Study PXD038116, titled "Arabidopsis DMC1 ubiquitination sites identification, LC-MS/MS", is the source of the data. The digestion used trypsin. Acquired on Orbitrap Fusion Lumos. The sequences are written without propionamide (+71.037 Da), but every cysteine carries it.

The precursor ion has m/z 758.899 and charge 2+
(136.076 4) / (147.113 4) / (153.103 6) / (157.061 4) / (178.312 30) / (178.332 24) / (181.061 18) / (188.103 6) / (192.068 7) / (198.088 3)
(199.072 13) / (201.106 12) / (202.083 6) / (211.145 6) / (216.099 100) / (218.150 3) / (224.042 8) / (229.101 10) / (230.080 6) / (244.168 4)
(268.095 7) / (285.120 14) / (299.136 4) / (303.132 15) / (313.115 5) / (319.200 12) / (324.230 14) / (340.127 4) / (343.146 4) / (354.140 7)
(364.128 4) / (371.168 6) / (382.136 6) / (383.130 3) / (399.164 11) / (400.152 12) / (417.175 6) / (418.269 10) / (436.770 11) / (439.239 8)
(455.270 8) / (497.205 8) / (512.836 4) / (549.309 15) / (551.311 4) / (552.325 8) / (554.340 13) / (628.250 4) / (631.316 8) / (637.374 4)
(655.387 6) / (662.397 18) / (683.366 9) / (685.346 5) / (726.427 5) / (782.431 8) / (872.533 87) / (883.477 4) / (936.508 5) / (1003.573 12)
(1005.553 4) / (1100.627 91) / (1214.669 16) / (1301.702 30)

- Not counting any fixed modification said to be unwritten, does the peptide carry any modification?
  No reportable modification.

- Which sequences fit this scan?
  SQSNPMPIIMVTAK, probability 0.99

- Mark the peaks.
  y1 at 147.113 | y2 at 218.150 | y3 at 319.200 | y4 at 418.269 | y5 at 549.309 | y6 at 662.397 | y8 at 872.533 | y8^2 at 436.770 | y9 at 1003.573 | y10 at 1100.627 | y11 at 1214.669 | y12 at 1301.702 | b2 at 216.099 | b3 at 303.132 | b4 at 417.175 | b2-18 at 198.088 | b2-17 at 199.072 | b3-18 at 285.120 | b4-18 at 399.164 | b4-17 at 400.152 | b5-17 at 497.205 | a2 at 188.103 | internal-PM-28 at 201.106 | internal-SN at 202.083 | internal-PI at 211.145 | internal-PM at 229.101 | internal-SNP at 299.136 | internal-PII at 324.230 | internal-NPM at 343.146 | internal-PMPI at 439.239 | internal-MPII at 455.270 | internal-PMPII at 552.325 | internal-PIIMV at 554.340 | internal-PIIMVT at 655.387 | internal-PMPIIM at 683.366

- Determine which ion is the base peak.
  m/z 216.099 is assigned as b2, that is, the first 2 residues (SQ), charge 1+.

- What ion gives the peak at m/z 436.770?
  m/z 436.770 is y8^2: the last 8 residues (PIIMVTAK), charge 2+.

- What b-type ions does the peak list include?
  b2, b3 and b4.

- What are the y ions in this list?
  y1, y2, y3, y4, y5, y6, y8, y9, y10, y11 and y12.